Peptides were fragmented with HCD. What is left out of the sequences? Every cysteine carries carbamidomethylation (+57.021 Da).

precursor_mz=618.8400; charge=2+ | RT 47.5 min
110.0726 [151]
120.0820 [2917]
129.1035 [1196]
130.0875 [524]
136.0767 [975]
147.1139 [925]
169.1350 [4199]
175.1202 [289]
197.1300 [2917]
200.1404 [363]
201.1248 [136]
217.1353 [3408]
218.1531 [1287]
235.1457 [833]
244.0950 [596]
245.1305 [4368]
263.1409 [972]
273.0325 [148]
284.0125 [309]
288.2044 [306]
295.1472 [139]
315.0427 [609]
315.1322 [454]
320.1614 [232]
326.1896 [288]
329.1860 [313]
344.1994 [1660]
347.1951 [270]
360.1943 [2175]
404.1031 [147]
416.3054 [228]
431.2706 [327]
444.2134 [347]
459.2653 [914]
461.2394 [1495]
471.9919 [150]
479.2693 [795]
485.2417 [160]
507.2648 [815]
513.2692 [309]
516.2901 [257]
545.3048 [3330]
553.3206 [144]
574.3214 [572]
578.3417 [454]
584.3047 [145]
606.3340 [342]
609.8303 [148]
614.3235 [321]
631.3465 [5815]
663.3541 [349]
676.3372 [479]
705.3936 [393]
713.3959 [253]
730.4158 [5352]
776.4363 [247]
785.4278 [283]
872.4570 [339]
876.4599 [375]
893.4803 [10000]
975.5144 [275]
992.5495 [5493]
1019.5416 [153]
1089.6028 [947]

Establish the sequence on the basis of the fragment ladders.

The neutral mass calculated from the precursor m/z 618.8400 and charge 2+ is 1235.665 Da.

The y ions, taken from the C-terminus, build up from water plus a proton (19.018):
y1 147.1139: +128.0961 = K
y2 218.1531: +71.0392 = A
y3 347.1951: +129.0420 = E
y4 461.2394: +114.0443 = N
y5 574.3214: +113.0820 = L/I
y6 631.3465: +57.0251 = G
y7 730.4158: +99.0693 = V
y8 893.4803: +163.0645 = Y
y9 992.5495: +99.0692 = V
y10 1089.6028: +97.0533 = P
Intact peptide (MH+) less the final y ion: 147.07 = F

Starting from a proton (1.007), the b series reads from the N-terminus:
b2 245.1305: +244.1232 = a gap that may be F + P, or L/I + M (this step gives no order)
b3 344.1994: +99.0689 = V
b4 507.2648: +163.0654 = Y
b5 606.3340: +99.0692 = V
b6 663.3541: +57.0201 = G
b7 776.4363: +113.0822 = L/I

It matches FPVYVGINEAK, which is 1235.655 Da by calculation. The ladders do not distinguish L from I.

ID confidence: very strong, 99%
Ion assignments: immonium F (120.0820) | y1-H2O (129.1035) | y1-NH3 (130.0875) | immonium Y (136.0767) | y1 (147.1139) | int(PV-CO) (169.1350) | int(PV) (197.1300) | y2-H2O (200.1404) | y2-NH3 (201.1248) | a2 (217.1353) | y2 (218.1531) | int(VY-CO) (235.1457) | int(NE) (244.0950) | b2 (245.1305) | int(VY) (263.1409) | int(NEA) (315.1322) | int(YVG) (320.1614) | b3-H2O (326.1896) | y3-H2O (329.1860) | b3 (344.1994) | y3 (347.1951) | int(PVY) (360.1943) | y4-NH3 (444.2134) | int(PVYV) (459.2653) | y4 (461.2394) | a4 (479.2693) | b4 (507.2648) | y10^2 (545.3048) | y5 (574.3214) | a5 (578.3417) | b5 (606.3340) | parent-H2O^2 (609.8303) | y6-NH3 (614.3235) | y6 (631.3465) | b6 (663.3541) | y7-NH3 (713.3959) | y7 (730.4158) | b7 (776.4363) | y8-NH3 (876.4599) | y8 (893.4803) | y9-NH3 (975.5144) | y9 (992.5495) | y10 (1089.6028)